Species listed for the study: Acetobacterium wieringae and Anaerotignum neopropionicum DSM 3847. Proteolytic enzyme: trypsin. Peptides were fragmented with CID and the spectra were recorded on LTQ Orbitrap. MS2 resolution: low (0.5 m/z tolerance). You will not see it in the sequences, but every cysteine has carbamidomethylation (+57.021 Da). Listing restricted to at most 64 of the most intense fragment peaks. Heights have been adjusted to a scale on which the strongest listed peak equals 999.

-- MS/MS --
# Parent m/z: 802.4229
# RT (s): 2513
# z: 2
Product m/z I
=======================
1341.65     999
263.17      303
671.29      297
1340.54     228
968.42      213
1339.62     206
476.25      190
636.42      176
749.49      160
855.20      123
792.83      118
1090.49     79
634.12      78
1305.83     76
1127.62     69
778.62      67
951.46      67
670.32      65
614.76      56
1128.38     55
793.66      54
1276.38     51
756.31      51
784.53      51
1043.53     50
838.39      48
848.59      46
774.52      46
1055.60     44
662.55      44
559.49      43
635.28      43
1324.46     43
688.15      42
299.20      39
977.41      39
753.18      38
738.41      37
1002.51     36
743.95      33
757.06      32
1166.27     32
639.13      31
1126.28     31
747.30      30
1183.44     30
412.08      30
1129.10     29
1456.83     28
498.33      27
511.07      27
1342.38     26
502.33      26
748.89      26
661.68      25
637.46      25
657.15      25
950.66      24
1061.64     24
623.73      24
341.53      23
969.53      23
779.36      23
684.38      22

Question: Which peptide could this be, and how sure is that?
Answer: NAISQLEVICGRPF
Estimated confidence: 99%

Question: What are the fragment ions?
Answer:
- y2, 263.17
- b3, 299.20
- y4, 476.25
- y5, 636.42
- y5 isotope, 637.46
- b12^2+, 671.29
- b7-H2O, 738.41
- y6, 749.49
- b7, 756.31
- b8-NH3, 838.39
- y7, 848.59
- b8, 855.20
- b9-NH3, 951.46
- b9, 968.42
- b9 isotope, 969.53
- y8, 977.41
- y9, 1090.49
- b12, 1341.65

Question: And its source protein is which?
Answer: R-phenyllactate dehydratase subunit alpha (fldB, A0A136WE19, Anaerotignum neopropionicum), residues 178 to 191.

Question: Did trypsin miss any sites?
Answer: The peptide contains none.

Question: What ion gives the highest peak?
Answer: m/z 1341.65 is b12: the first 12 residues (NAISQLEVICGR), charge 1+.

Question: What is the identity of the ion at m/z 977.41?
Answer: mz=977.41; ion=y8; description=the last 8 residues (EVICGRPF), charge 1+